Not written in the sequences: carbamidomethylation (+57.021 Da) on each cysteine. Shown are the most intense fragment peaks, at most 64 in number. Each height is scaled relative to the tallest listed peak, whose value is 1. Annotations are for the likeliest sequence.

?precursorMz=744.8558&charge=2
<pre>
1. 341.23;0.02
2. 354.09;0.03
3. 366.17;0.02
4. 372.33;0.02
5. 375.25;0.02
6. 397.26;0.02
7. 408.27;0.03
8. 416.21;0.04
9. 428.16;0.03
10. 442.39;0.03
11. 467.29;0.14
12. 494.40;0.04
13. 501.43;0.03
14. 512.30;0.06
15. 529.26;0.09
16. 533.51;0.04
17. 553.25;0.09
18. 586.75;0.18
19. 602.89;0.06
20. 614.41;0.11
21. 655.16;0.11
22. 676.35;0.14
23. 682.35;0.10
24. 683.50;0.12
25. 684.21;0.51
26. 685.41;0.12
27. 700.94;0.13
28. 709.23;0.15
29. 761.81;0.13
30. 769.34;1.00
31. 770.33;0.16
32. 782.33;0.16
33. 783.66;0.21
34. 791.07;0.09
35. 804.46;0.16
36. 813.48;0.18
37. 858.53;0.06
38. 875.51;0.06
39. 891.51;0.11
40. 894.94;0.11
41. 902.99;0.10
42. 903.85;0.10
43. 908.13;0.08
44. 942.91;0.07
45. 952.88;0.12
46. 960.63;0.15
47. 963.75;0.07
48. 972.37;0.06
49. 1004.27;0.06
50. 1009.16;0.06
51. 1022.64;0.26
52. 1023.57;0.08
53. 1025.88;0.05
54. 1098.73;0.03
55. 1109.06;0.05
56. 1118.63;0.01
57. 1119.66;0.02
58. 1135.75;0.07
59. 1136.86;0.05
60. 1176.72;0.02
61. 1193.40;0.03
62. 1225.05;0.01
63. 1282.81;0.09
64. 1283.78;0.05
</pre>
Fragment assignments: 354.09 y3, 467.29 y4, 614.41 y5, 685.41 y6, 813.48 y7, 960.63 y8, 416.21 b4, 529.26 b5, 676.35 b6, 804.46 b7, 875.51 b8, 1022.64 b9, 1135.75 b10, 1282.81 b11, 512.30 b5-NH3, 858.53 b8-NH3, 1118.63 b10-NH3, 501.43 a5, 1023.57 b9+i, 1136.86 b10+i, 1283.78 b11+i
Ranked matches:
1. TAENLFQAFIM(ox)ST: 99%
Chemical formula: C66H101N15O22S; Share of listed intensity explained: 30%; Cleavages seen: 8 of 12; Stretches of unproven order: T1-N4, S12-T13

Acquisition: Sample organism: Arabidopsis thaliana. The proteins had been digested by trypsin. Mass spectrometer used: LTQ Orbitrap Velos. Low-resolution MS/MS; allow 0.5 m/z on fragment masses.